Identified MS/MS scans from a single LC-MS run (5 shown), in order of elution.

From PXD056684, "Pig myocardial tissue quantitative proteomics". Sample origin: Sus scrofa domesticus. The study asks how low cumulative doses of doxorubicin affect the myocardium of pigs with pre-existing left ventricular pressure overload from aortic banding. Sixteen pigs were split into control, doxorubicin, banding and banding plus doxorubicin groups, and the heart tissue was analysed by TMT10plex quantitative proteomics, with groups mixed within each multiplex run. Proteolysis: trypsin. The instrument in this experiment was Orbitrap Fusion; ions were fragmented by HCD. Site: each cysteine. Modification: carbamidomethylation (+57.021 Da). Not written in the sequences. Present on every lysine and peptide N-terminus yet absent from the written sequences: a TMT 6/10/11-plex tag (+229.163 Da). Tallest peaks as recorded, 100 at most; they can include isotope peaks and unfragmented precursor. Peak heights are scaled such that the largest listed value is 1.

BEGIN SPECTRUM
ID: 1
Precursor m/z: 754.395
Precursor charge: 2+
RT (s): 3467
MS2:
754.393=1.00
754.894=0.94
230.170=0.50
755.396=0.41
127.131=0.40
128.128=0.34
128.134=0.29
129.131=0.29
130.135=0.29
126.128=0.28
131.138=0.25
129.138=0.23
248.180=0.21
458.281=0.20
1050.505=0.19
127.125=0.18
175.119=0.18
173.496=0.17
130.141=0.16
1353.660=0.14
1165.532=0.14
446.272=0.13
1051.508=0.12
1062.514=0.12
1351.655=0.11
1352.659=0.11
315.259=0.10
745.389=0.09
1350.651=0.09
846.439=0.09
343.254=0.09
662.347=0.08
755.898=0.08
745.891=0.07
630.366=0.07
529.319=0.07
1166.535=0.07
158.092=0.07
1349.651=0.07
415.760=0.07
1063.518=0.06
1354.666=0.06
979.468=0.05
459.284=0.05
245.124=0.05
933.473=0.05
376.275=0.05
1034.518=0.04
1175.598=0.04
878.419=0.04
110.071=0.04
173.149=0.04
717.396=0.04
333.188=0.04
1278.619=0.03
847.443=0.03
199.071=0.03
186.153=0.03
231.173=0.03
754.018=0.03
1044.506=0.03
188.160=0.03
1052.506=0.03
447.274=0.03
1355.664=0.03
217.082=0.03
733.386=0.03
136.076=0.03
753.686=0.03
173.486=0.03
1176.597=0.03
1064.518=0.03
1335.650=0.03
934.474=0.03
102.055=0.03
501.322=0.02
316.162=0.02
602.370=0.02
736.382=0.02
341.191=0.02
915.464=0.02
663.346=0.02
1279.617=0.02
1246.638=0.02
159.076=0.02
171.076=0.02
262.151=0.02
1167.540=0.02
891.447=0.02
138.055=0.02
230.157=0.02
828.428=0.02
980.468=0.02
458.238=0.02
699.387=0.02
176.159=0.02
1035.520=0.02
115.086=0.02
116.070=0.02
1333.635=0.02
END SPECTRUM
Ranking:
1. IDATSESELASR: 0.99
Modifications: only the fixed ones; Calculated monoisotopic mass: 1506.7729 Da; Explained intensity: 84%
Explained peaks: E immonium (102.055), tag reporter (126.128), tag reporter (127.125), tag reporter (127.131), tag reporter (128.128), tag reporter (128.134), tag reporter (129.131), tag reporter (129.138), tag reporter (130.135), tag reporter (130.141), tag reporter (131.138), y1-17 (158.092), AS internal (159.076), y1 (175.119), SE-18 internal (199.071), SE internal (217.082), cleaved tag (230.170), cleaved tag+i (231.173), y2-17 (245.124), y2 (262.151), a1 (315.259), y3-17 (316.162), y3 (333.188), b1 (343.254), y4 (446.272), y4+i (447.274), b2 (458.281), b2+i (459.284), a3 (501.322), b3 (529.319), a4 (602.370), b4 (630.366), y6 (662.347), y6+i (663.346), b5-18 (699.387), b5 (717.396), p-18(2+) (745.389), p-18(2+)+i (745.891), p(2+) (754.393), p(2+)+i (754.894), p(2+)+2i (755.396), p(2+)+3i (755.898), b6-18 (828.428), b6 (846.439), b6+i (847.443), y8 (878.419), b7-18 (915.464), b7 (933.473), b7+i (934.474), y9 (979.468), y9+i (980.468), a8 (1034.518), a8+i (1035.520), b8-18 (1044.506), y10 (1050.505), y10+i (1051.508), y10+2i (1052.506), b8 (1062.514), b8+i (1063.518), b8+2i (1064.518), y11 (1165.532), y11+i (1166.535), y11+2i (1167.540), b9 (1175.598), b9+i (1176.597), b10 (1246.638)

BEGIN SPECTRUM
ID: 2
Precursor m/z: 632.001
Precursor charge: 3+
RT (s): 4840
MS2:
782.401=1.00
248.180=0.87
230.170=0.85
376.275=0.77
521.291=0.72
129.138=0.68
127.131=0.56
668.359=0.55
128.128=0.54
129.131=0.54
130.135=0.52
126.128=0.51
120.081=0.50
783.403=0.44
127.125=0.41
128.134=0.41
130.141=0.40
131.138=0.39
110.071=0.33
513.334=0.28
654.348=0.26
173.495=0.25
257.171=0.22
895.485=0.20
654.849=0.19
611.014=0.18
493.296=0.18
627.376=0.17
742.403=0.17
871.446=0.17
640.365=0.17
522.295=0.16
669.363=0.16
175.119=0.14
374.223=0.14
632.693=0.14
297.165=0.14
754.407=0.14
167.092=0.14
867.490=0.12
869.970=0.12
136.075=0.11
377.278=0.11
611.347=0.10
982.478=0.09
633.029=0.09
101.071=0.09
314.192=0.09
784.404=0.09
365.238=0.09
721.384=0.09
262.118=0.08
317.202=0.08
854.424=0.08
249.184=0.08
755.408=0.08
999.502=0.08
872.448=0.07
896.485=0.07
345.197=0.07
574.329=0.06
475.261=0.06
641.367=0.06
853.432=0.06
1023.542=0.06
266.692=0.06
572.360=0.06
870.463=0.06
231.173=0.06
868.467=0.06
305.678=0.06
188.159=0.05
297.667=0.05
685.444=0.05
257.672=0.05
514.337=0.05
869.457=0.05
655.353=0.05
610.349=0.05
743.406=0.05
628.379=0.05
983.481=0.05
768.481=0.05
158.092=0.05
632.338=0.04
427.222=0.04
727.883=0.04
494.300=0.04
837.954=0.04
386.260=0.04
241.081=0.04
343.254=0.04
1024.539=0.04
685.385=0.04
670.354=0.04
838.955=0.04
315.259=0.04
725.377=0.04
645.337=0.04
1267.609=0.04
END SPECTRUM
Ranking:
1. SGFFNLQEDNHK: 0.99
Modifications: only the fixed ones; Calculated monoisotopic mass: 1892.9787 Da; Explained intensity: 77%
Explained peaks: Q immonium (101.071), H immonium (110.071), F immonium (120.081), tag reporter (126.128), tag reporter (127.125), tag reporter (127.131), tag reporter (128.128), tag reporter (128.134), tag reporter (129.131), tag reporter (129.138), tag reporter (130.135), tag reporter (130.141), tag reporter (131.138), cleaved tag (230.170), cleaved tag+i (231.173), y2(2+) (257.171), y2(2+)+i (257.672), FN internal (262.118), y3-17(2+) (305.678), y3(2+) (314.192), b1 (317.202), b2 (374.223), y1 (376.275), y1+i (377.278), y5-18(2+) (427.222), a3 (493.296), a3+i (494.300), y2 (513.334), y2+i (514.337), b3 (521.291), b3+i (522.295), y3-17 (610.349), y3 (627.376), y3+i (628.379), a4 (640.365), a4+i (641.367), b4 (668.359), b4+i (669.363), y4-17 (725.377), y4 (742.403), y4+i (743.406), a5 (754.407), a5+i (755.408), b5 (782.401), b5+i (783.403), b5+2i (784.404), y5-18 (853.432), y5-17 (854.424), a6 (867.490), y5 (871.446), y5+i (872.448), b6 (895.485), b6+i (896.485), y6-17 (982.478), y6-17+i (983.481), y6 (999.502), b7 (1023.542), b7+i (1024.539), b9 (1267.609)

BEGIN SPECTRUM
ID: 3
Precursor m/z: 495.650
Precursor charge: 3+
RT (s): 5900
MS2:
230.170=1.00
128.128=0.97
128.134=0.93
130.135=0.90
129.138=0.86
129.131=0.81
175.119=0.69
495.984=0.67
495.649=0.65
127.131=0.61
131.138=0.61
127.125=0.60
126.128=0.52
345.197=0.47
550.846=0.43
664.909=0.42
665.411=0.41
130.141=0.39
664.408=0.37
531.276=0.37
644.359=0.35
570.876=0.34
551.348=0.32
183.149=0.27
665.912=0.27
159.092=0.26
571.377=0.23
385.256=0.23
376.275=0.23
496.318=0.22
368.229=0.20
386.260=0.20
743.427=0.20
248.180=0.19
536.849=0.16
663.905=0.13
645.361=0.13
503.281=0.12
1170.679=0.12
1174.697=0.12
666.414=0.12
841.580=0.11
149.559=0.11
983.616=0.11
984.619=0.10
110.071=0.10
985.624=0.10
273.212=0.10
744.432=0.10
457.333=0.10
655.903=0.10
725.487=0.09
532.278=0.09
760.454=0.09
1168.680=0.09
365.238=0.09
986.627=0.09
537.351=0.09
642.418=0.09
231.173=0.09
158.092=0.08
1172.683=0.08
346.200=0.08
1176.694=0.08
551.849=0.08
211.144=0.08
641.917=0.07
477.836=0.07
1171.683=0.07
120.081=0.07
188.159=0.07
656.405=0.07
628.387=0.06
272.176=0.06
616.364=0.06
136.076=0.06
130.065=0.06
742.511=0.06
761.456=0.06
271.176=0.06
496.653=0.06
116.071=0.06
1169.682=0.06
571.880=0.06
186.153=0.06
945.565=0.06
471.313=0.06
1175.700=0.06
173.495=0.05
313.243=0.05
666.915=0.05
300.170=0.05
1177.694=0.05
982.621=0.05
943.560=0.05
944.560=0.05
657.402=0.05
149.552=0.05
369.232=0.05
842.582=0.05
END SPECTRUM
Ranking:
1. DWLVKPIR: 0.99
Modifications: only the fixed ones; Calculated monoisotopic mass: 1483.9281 Da; Explained intensity: 74%
Explained peaks: tag reporter (126.128), tag reporter (127.125), tag reporter (127.131), tag reporter (128.128), tag reporter (128.134), tag reporter (129.131), tag reporter (129.138), tag reporter (130.135), tag reporter (130.141), tag reporter (131.138), y1-17 (158.092), W immonium (159.092), y1 (175.119), PI-28 internal (183.149), PI internal (211.144), cleaved tag (230.170), cleaved tag+i (231.173), y2-17 (271.176), WL-28 internal (272.176), WL internal (300.170), b1 (345.197), b1+i (346.200), y3-17 (368.229), y3-17+i (369.232), y3 (385.256), VK internal (457.333), y6(2+) (477.836), p(3+) (495.649), p(3+)+i (495.984), p(3+)+2i (496.318), p(3+)+3i (496.653), a2 (503.281), b2 (531.276), b2+i (532.278), b5(2+) (550.846), b5(2+)+i (551.348), b5(2+)+2i (551.849), y7(2+) (570.876), y7(2+)+i (571.377), y7(2+)+2i (571.880), a3 (616.364), b3 (644.359), b3+i (645.361), y4-17 (725.487), y4 (742.511), b4 (743.427), b4+i (744.432), y5 (841.580), y5+i (842.582)

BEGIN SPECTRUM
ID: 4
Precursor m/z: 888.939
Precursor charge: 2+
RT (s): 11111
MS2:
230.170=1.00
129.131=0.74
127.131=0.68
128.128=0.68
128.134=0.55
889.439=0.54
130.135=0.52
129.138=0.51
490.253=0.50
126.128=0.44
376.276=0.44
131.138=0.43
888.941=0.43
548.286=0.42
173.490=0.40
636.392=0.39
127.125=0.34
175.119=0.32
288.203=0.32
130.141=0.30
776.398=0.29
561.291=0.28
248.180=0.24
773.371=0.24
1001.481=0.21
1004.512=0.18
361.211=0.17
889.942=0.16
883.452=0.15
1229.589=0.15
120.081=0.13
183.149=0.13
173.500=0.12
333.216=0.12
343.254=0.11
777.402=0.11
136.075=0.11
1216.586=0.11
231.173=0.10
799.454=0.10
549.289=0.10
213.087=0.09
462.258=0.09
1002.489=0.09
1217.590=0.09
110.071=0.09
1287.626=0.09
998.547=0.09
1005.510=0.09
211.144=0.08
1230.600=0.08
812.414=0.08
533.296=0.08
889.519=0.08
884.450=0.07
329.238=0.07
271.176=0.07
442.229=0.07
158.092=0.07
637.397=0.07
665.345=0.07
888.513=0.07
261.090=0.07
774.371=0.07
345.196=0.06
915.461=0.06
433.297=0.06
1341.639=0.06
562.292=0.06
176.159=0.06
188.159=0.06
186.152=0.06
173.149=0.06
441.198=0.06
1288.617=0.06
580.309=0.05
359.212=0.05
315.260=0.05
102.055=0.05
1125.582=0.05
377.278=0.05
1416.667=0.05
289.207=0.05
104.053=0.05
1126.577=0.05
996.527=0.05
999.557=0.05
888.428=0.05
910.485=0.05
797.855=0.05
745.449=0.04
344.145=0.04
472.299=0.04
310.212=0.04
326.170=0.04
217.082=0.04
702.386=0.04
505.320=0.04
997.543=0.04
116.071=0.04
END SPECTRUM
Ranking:
1. MEAPDLDLDMELR: 0.99
Modifications: only the fixed ones; Calculated monoisotopic mass: 1775.8637 Da; Explained intensity: 72%
Explained peaks: E immonium (102.055), M immonium (104.053), tag reporter (126.128), tag reporter (127.125), tag reporter (127.131), tag reporter (128.128), tag reporter (128.134), tag reporter (129.131), tag reporter (129.138), tag reporter (130.135), tag reporter (130.141), tag reporter (131.138), y1-17 (158.092), y1 (175.119), cleaved tag (230.170), cleaved tag+i (231.173), y2-17 (271.176), y2 (288.203), y2+i (289.207), PDL internal (326.170), a1 (333.216), DLD internal (344.145), b1 (361.211), PDLD internal (441.198), a2 (462.258), b2 (490.253), a3 (533.296), y4 (548.286), y4+i (549.289), b3 (561.291), b3+i (562.292), b5 (773.371), b5+i (774.371), y6 (776.398), y6+i (777.402), p(2+) (888.941), p(2+)+i (889.439), p(2+)+2i (889.942), b7 (1001.481), b7+i (1002.489), y8 (1004.512), y8+i (1005.510), y10 (1216.586), y10+i (1217.590), b9 (1229.589), b9+i (1230.600), y11 (1287.626), y12 (1416.667)

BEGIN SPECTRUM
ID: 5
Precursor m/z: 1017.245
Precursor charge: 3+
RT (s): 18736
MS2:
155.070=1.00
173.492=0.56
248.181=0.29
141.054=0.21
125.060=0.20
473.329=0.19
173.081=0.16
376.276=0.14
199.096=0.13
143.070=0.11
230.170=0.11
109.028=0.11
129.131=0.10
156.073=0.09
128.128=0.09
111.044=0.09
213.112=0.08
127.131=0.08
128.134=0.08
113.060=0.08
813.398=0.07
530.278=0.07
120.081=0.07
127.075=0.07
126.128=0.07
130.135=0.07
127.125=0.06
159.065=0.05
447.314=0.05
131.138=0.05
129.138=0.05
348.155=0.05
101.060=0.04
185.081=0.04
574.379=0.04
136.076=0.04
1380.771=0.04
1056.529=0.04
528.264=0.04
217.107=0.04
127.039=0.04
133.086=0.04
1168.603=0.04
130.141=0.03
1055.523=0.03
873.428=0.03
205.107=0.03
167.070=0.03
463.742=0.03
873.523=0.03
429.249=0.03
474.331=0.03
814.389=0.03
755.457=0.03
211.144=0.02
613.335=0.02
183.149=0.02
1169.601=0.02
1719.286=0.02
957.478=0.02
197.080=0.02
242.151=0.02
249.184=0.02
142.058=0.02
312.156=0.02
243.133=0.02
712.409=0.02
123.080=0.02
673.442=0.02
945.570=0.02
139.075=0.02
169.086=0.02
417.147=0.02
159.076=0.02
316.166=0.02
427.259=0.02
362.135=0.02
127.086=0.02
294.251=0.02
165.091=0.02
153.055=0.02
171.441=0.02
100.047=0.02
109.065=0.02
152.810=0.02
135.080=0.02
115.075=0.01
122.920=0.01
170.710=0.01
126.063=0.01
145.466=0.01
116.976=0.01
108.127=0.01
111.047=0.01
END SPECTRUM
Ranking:
1. NADPGELELIVPSPAFILAAESLPK: 0.90
Modifications: only the fixed ones; Calculated monoisotopic mass: 3048.7153 Da; Explained intensity: 26%
Explained peaks: F immonium (120.081), tag reporter (126.128), tag reporter (127.125), tag reporter (127.131), tag reporter (128.128), tag reporter (128.134), tag reporter (129.131), tag reporter (129.138), tag reporter (130.135), tag reporter (130.141), tag reporter (131.138), cleaved tag (230.170), y1 (376.276), y2 (473.329), y2+i (474.331), b3 (530.278), y4 (673.442), b6 (813.398), y6 (873.523), b8 (1055.523), b8+i (1056.529), b9 (1168.603), b9+i (1169.601), b11 (1380.771)